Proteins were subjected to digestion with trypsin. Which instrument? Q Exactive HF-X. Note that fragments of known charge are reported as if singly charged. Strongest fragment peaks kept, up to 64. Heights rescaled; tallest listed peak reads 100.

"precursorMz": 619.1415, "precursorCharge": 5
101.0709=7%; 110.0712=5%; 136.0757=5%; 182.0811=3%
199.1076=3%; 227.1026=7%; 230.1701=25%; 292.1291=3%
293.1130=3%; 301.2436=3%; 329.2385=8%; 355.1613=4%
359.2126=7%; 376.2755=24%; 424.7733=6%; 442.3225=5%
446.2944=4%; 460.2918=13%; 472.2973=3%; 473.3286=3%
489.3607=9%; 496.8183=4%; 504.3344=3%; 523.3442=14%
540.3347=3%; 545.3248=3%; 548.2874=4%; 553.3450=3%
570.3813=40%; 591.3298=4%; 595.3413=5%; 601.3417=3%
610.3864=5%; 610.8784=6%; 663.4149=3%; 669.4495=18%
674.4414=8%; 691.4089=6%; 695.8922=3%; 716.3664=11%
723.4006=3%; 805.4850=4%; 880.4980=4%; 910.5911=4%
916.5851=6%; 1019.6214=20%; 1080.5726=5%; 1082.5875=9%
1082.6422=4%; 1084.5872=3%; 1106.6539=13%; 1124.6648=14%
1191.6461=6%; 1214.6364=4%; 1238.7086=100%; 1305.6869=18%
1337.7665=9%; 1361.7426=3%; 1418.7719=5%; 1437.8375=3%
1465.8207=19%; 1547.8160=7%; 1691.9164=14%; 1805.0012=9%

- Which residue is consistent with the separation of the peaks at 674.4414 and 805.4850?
  The gap equals 131.0436 and corresponds to methionine (M), which has a residue mass of 131.0405.

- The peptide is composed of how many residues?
  Number of residues: 20.

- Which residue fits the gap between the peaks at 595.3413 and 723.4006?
  The residue matching the gap of 128.0593 is glutamine (Q), residue mass 128.0586.

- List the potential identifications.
  [TMT6plex]-HLDQQEK[TMT6plex]QPELPEQQMGQLK[TMT6plex]
Estimated probability: 99%

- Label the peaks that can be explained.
  101.0709 = imm. Q | 110.0712 = imm. H | 230.1701 = cleaved tag | 376.2755 = y1+ | 489.3607 = y2+ | 595.3413 = b3+ | 674.4414 = y4+ | 723.4006 = b4+ | 805.4850 = y5+ | 1337.7665 = b7+ | 1465.8207 = b8+ | 1691.9164 = b10+ | 1805.0012 = b11+

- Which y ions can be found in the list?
  y1, y2, y4 and y5.

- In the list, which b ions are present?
  b3, b4, b7, b8, b10 and b11.